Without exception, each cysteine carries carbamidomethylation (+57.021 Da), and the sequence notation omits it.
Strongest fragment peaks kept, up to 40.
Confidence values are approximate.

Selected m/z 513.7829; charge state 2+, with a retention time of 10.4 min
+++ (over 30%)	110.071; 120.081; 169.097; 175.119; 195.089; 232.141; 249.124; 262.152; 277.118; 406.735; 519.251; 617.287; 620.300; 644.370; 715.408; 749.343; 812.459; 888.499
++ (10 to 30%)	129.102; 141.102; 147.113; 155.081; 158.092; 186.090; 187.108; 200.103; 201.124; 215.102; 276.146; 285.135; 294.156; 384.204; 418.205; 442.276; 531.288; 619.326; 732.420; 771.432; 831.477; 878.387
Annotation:
* 147.113 = y1
* 531.288 = y4
* 644.370 = y5
* 715.408 = y6
* 812.459 = y7
* 406.735 = y7 2+
* 215.102 = b2
* 129.102 = y1-H2O
* 187.108 = a2
Top candidate: VDPAIQQQK
How sure: high
Alternatives: none close
Error: +0.7 ppm | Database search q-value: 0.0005 | Species: Bos taurus | Residues whose order the peaks leave open: V1-D2
Looks chimeric with: FEETTADGR [z=2] - y1 175.119, y2 232.141, b2 277.118, y4 418.205, y5 519.251, y6 620.300, y7 749.343, y8 878.387

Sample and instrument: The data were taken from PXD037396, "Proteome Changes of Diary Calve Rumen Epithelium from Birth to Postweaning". In terms of species, the sample is from Bos taurus. The study follows how the rumen epithelium of dairy calves changes in protein make-up from birth to after weaning. Male Holstein calves were sampled at day 0, 30, 60 and 90 of age, five per age. Their rumen epithelium was profiled by label-free shotgun proteomics. Experimental condition: strain: Holstein; material: rumen epithelium. For digestion, trypsin was used. Which instrument and fragmentation? Q Exactive HF and HCD.